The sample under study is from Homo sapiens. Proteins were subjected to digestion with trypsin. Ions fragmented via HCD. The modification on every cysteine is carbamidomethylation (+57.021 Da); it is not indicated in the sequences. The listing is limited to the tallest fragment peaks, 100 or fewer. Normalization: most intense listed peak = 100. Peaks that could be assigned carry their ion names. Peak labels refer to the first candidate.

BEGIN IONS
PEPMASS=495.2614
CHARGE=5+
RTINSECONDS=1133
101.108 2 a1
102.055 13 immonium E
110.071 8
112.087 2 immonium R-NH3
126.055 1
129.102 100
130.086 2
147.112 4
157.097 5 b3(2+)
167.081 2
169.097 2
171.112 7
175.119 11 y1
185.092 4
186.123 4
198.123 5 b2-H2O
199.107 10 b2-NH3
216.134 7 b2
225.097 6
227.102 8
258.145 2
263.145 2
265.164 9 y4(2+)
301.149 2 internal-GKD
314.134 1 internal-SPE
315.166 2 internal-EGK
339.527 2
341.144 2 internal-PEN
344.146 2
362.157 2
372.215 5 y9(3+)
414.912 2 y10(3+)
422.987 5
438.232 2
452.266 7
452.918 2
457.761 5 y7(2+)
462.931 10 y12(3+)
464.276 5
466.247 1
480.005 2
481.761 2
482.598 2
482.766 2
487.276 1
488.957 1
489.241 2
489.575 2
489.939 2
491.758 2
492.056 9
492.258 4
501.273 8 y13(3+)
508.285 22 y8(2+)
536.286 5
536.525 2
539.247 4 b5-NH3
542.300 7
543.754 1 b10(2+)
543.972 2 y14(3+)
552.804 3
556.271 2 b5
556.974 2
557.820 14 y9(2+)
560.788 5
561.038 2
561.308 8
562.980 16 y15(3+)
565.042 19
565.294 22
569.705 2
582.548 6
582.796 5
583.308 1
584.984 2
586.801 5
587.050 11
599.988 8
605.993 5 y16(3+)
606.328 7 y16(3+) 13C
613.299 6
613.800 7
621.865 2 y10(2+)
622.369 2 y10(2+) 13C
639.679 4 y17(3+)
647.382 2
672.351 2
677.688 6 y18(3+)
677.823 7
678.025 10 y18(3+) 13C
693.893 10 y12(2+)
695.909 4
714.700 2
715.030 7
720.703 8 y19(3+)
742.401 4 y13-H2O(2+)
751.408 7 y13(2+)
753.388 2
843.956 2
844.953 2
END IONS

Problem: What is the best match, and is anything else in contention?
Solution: KSPENTEGKDGSKVTKQEPTRR 99%

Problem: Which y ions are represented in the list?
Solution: y1, y4, y7, y8, y9, y10, y12, y13, y14, y15, y16, y17, y18 and y19.